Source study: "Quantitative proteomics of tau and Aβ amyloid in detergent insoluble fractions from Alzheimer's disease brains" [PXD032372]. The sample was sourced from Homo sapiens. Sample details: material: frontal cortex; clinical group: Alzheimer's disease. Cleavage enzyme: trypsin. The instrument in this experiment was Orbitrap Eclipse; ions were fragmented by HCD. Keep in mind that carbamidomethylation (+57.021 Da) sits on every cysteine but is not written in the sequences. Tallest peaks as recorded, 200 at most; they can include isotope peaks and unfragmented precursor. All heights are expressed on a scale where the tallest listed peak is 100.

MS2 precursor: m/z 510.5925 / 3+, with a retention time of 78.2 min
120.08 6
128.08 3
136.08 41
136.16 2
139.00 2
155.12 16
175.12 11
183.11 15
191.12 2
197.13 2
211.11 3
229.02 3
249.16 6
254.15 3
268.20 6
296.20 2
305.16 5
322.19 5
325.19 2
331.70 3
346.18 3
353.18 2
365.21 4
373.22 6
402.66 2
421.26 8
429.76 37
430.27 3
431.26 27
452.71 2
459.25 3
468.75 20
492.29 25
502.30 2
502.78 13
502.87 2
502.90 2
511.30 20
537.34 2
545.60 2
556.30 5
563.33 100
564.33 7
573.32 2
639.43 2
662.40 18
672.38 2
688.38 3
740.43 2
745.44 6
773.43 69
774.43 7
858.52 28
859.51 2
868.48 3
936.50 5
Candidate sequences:
- AFAEGWQALPHFR [highly likely]
Elemental formula: C73H100N20O17
Calculated monoisotopic mass: 1528.7575 Da
Mass error: -1.2 ppm
Bond coverage: 6 of 12
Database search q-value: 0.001
Taxon: Homo sapiens
Ions assigned:
ion	m/z
imm(F)	120.08
y1	175.12
a2	191.12
y2-NH3	305.16
y2	322.19
y3	459.25
y4	556.30
y6	740.43
y7	868.48